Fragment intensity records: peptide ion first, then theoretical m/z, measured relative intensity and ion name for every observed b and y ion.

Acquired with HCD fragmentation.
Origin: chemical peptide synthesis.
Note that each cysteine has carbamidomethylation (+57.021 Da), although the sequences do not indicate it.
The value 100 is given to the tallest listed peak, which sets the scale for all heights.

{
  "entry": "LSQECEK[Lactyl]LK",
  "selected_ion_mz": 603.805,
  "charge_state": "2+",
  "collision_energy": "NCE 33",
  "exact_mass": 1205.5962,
  "moz": [147.113,201.123,260.197,458.225,460.313,589.356],
  "abundance": [84,76,65,11,100,74],
  "ion": ["y1","b2","y2","b4","y3","y4"]
}

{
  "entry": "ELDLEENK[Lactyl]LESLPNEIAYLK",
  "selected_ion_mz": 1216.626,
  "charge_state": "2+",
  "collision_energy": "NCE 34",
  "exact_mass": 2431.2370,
  "moz": [147.113,243.134,260.197,358.161,423.260,494.297,600.288,643.312,736.424,947.520,1043.489,1147.636,1276.678,1389.762],
  "abundance": [50,45,18,80,17,46,15,22,18,100,21,16,41,30],
  "ion": ["y1","b2","y2","b3","y3","y4","b5","b10++","y6","y8","b8","y10","y11","y12"]
}

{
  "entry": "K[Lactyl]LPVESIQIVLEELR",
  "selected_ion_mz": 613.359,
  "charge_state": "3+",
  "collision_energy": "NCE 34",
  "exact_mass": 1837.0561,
  "moz": [175.119,209.126,288.203,314.207,417.246,484.277,510.329,546.288,639.371,659.372,726.403,758.441,839.487,871.525,967.546,999.583,1112.667,1199.699,1328.742],
  "abundance": [15,4,30,20,15,5,13,50,16,88,33,100,10,64,18,36,3,6,7],
  "ion": ["y1","y3++","y2","b2","y3","b8++","b4","y4","b5","y5","b6","y6","b7","y7","b8","y8","y9","y10","y11"]
}

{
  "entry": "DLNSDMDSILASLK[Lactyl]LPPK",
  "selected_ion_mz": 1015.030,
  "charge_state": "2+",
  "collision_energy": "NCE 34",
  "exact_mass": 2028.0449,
  "moz": [147.113,229.118,244.166,341.218,343.161,430.193,454.302,545.220,654.419,854.535,925.572,1038.656,1238.772],
  "abundance": [4,14,27,100,7,4,10,4,4,5,11,11,3],
  "ion": ["y1","b2","y2","y3","b3","b4","y4","b5","y5","y7","y8","y9","y11"]
}

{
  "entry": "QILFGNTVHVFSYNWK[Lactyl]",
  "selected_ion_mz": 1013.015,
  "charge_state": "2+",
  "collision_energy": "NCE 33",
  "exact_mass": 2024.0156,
  "moz": [110.071,219.134,355.234,405.213,519.256,682.320,762.367,873.483,916.420,1152.547,1670.796],
  "abundance": [3,5,100,28,26,6,6,14,6,86,58],
  "ion": ["imm H","y1","b3","y2","y3","y4","y12++","b8","y6","y8","y13"]
}

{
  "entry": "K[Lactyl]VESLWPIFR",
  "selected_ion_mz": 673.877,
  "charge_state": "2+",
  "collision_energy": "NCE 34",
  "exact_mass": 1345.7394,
  "moz": [175.119,300.192,322.187,429.234,435.271,516.266,532.324,718.404,831.488,918.520,1047.562,1146.631],
  "abundance": [18,23,6,10,3,2,46,38,12,40,100,20],
  "ion": ["y1","b2","y2","b3","y3","b4","y4","y5","y6","y7","y8","y9"]
}

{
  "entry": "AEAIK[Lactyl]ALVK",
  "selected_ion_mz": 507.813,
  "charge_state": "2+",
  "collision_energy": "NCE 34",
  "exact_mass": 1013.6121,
  "moz": [147.113,201.087,246.181,272.124,315.713,359.265,372.255,385.208,385.226,407.773,430.302,585.324,630.419,656.361,743.503,769.445,814.540,943.582],
  "abundance": [25,100,18,34,3,17,11,1,1,3,35,2,85,2,42,1,99,6],
  "ion": ["y1","b2","y2","b3","y5++","y3","y6++","b4","b7++","y7++","y4","b5","y5","b6","y6","b7","y7","y8"]
}

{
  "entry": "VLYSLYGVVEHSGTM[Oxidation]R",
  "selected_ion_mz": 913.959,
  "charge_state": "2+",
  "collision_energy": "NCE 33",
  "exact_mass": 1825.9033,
  "moz": [175.119,213.160,376.223,463.255,480.223,544.761,567.255,576.339,626.293,704.314,726.351,796.424,807.883,833.357,895.492,932.425,1031.494,1088.515,1251.579,1364.663,1451.695,1614.758],
  "abundance": [23,85,23,36,11,11,20,10,26,31,20,11,27,38,6,66,15,100,81,20,21,7],
  "ion": ["y1","b2","b3","b4","y4","y10++","y5","b5","y11++","y6","y13++","b7","y14++","y7","b8","y8","y9","y10","y11","y12","y13","y14"]
}

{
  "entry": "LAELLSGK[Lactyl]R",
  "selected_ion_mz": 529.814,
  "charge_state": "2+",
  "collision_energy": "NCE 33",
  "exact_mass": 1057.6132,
  "moz": [175.119,185.128,314.171,316.690,375.235,427.255,432.257,519.289,632.373,745.457,874.499,945.536],
  "abundance": [55,66,55,4,8,17,30,100,89,52,62,29],
  "ion": ["y1","b2","b3","y5++","y2","b4","y3","y4","y5","y6","y7","y8"]
}

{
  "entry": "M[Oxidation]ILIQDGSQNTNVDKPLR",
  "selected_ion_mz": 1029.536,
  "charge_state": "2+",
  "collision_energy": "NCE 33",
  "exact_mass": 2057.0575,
  "moz": [175.119,261.127,288.203,374.211,385.256,487.295,513.351,615.353,628.378,664.849,727.446,786.392,841.489,842.934,899.476,942.537,1056.580,1184.638,1271.670,1328.692,1443.719,1571.777,1684.861,1797.945],
  "abundance": [12,58,2,100,44,9,71,2,16,6,6,5,8,5,8,9,21,12,11,54,41,47,22,5],
  "ion": ["y1","b2","y2","b3","y3","b4","y4","b5","y5","y12++","y6","y14++","y7","y15++","y16++","y8","y9","y10","y11","y12","y13","y14","y15","y16"]
}

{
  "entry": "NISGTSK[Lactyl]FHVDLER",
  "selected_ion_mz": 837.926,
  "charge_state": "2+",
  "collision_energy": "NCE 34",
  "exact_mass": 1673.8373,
  "moz": [175.119,228.134,315.166,372.188,760.384,1447.718],
  "abundance": [12,100,1,1,1,2],
  "ion": ["y1","b2","b3","b4","b7","y12"]
}

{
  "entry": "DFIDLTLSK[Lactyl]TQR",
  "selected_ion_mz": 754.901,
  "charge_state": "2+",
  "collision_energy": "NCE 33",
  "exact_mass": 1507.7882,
  "moz": [175.119,263.103,303.178,376.187,402.732,404.225,491.214,604.298,604.341,691.373,705.345,804.457,905.505,1018.589,1133.616,1246.700],
  "abundance": [24,70,7,16,2,15,24,2,14,68,5,59,100,36,90,13],
  "ion": ["y1","b2","y2","b3","y6++","y3","b4","b5","y4","y5","b6","y6","y7","y8","y9","y10"]
}